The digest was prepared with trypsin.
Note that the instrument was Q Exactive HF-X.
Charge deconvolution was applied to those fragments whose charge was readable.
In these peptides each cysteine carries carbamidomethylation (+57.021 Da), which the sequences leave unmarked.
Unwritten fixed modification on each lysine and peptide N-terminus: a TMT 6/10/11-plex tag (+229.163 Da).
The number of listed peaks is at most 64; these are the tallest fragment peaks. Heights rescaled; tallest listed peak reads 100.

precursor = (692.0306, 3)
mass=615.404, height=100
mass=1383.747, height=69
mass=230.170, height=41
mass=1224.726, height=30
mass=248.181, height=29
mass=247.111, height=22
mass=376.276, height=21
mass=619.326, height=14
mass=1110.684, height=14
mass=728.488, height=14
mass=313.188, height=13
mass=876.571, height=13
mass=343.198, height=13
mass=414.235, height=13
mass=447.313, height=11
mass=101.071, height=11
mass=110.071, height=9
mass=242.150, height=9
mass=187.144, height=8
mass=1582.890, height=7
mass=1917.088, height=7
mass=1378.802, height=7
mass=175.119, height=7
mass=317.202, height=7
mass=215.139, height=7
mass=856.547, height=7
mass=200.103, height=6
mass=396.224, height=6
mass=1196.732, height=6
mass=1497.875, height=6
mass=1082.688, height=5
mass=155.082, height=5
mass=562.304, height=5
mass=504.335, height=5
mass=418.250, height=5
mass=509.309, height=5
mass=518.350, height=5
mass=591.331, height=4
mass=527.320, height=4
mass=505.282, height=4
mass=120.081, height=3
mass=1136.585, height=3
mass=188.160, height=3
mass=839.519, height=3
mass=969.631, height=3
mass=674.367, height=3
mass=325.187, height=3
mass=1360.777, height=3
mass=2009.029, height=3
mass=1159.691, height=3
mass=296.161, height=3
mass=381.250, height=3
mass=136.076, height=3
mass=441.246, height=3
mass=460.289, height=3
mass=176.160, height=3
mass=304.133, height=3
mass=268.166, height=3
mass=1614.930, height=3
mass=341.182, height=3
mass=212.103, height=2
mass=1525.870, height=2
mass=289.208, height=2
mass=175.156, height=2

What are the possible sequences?
* FAAKPHNPGFGMGGPM, secure, 99%

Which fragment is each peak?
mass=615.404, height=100 unassigned
mass=1383.747, height=69 unassigned
mass=230.170, height=41 intact tag
mass=1224.726, height=30 b7+
mass=248.181, height=29 unassigned
mass=247.111, height=22 y2+
mass=376.276, height=21 unassigned
mass=619.326, height=14 unassigned
mass=1110.684, height=14 b6+
mass=728.488, height=14 unassigned
mass=313.188, height=13 unassigned
mass=876.571, height=13 b4+
mass=343.198, height=13 unassigned
mass=414.235, height=13 unassigned
mass=447.313, height=11 unassigned
mass=101.071, height=11 unassigned
mass=110.071, height=9 immonium H
mass=242.150, height=9 unassigned
mass=187.144, height=8 unassigned
mass=1582.890, height=7 b11+
mass=1917.088, height=7 unassigned
mass=1378.802, height=7 b9+
mass=175.119, height=7 unassigned
mass=317.202, height=7 unassigned
mass=215.139, height=7 unassigned
mass=856.547, height=7 unassigned
mass=200.103, height=6 unassigned
mass=396.224, height=6 unassigned
mass=1196.732, height=6 a7+
mass=1497.875, height=6 a10+
mass=1082.688, height=5 a6+
mass=155.082, height=5 unassigned
mass=562.304, height=5 unassigned
mass=504.335, height=5 unassigned
mass=418.250, height=5 unassigned
mass=509.309, height=5 unassigned
mass=518.350, height=5 unassigned
mass=591.331, height=4 unassigned
mass=527.320, height=4 unassigned
mass=505.282, height=4 unassigned
mass=120.081, height=3 immonium F
mass=1136.585, height=3 unassigned
mass=188.160, height=3 unassigned
mass=839.519, height=3 unassigned
mass=969.631, height=3 unassigned
mass=674.367, height=3 unassigned
mass=325.187, height=3 unassigned
mass=1360.777, height=3 unassigned
mass=2009.029, height=3 unassigned
mass=1159.691, height=3 unassigned
mass=296.161, height=3 unassigned
mass=381.250, height=3 unassigned
mass=136.076, height=3 unassigned
mass=441.246, height=3 unassigned
mass=460.289, height=3 unassigned
mass=176.160, height=3 unassigned
mass=304.133, height=3 y3+
mass=268.166, height=3 unassigned
mass=1614.930, height=3 unassigned
mass=341.182, height=3 unassigned
mass=212.103, height=2 unassigned
mass=1525.870, height=2 b10+
mass=289.208, height=2 unassigned
mass=175.156, height=2 unassigned